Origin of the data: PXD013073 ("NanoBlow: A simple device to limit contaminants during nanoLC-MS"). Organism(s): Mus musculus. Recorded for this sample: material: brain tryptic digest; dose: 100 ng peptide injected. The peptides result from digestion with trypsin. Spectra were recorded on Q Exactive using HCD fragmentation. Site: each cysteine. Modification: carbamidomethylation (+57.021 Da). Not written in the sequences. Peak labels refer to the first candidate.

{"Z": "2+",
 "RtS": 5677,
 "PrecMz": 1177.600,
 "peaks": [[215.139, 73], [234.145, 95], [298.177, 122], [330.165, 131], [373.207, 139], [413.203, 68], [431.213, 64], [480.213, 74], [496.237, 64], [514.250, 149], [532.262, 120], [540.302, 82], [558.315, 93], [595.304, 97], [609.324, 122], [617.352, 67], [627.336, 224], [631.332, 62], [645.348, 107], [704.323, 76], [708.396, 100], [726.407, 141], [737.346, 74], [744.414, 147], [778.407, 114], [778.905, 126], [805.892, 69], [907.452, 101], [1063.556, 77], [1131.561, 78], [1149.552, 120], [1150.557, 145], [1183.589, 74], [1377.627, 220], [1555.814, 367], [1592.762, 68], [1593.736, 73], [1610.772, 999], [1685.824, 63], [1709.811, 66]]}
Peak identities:
234.145,y2
480.213,y4
737.346,y7
907.452,y9
1063.556,y11
1610.772,y16
805.892,y16++
532.262,b5
645.348,b6
744.414,b7
1592.762,y16-H2O
1593.736,y16-NH3
298.177,b3-H2O
514.250,b5-H2O
627.336,b6-H2O
726.407,b7-H2O
617.352,a6
215.139,TL internal
330.165,LTD internal
431.213,TLTD internal
Rank 1: TTLTDLVPGTEYGVGISAVMN[Deamidated]SK
Est. probability: 0.85
Modified residues: deamidation on N21 | Molecular formula: C102H168N24O37S | Theoretical neutral mass: 2353.1723 Da | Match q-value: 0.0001 | From protein: Tenascin-R (Tnr, Q8BYI9) | Order not fixed by the main ion series: T1-D5, P8-Y12, G13-V14, G15-I16, S17-V19, M20-N21, S22-K23